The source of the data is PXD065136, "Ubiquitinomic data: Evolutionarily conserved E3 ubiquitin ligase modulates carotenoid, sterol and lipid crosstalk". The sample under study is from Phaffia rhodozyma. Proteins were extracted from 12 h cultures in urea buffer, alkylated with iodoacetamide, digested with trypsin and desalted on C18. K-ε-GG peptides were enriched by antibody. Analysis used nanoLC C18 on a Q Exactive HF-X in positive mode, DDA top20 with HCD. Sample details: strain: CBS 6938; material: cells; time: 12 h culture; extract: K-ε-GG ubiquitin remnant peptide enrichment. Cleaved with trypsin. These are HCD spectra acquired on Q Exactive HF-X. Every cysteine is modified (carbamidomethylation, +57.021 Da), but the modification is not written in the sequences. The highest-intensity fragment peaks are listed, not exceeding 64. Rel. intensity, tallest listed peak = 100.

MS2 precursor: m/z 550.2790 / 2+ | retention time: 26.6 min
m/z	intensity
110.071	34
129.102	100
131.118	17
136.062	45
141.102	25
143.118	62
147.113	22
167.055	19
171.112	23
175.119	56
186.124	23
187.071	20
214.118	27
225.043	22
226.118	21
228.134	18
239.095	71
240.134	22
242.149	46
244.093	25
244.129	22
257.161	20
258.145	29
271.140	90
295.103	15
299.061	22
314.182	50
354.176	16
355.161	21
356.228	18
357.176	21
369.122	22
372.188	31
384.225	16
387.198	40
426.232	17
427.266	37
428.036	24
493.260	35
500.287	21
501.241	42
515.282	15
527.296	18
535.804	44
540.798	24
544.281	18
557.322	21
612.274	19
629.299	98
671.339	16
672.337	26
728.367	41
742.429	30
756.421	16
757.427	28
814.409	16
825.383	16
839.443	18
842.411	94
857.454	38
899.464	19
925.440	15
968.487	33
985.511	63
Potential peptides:
- SGINVQNPDR 99%
Elemental formula: C44H74N16O17
Monoisotopic mass: 1098.5418 Da
Precursor error: +1.5 ppm
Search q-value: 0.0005
Organism: Phaffia rhodozyma
Precursor neutral mass: 1098.543 Da
Order not shown by the fragments: S1-I3, P8-D9
Peak assignments: [(175.119, "y1"), (240.134, "b3-H2O"), (258.145, "b3"), (354.176, "b4-H2O"), (355.161, "b4-NH3"), (372.188, "b4"), (384.225, "internal GINV"), (387.198, "y3"), (501.241, "y4"), (612.274, "y5-NH3"), (629.299, "y5"), (728.367, "y6"), (825.383, "y7-NH3"), (842.411, "y7"), (925.440, "b9")]